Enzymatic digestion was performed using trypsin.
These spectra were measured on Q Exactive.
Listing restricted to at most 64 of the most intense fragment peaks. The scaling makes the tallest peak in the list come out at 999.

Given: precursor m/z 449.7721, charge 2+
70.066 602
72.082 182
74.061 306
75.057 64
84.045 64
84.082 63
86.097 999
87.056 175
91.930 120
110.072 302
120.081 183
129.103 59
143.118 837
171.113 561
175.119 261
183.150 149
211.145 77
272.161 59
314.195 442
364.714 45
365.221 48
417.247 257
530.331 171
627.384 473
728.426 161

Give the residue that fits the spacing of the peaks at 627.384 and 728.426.
The residue mass of threonine (T) is 101.048, which matches the gap of 101.042.

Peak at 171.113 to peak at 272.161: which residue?
The residue matching the gap of 101.048 is threonine (T), residue mass 101.048.

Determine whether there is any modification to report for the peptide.
Negative.

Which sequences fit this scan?
GITPLLER
Match confidence: 0.99

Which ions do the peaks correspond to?
m/z 175.12: y1
m/z 417.25: y3
m/z 530.33: y4
m/z 627.38: y5
m/z 314.20: y5^2
m/z 728.43: y6
m/z 364.71: y6^2
m/z 171.11: b2
m/z 272.16: b3
m/z 143.12: a2
m/z 183.15: PL-28 internal
m/z 211.15: PL internal
m/z 70.07: imm. P
m/z 74.06: imm. T
m/z 84.05: imm. E-18
m/z 86.10: imm. L/I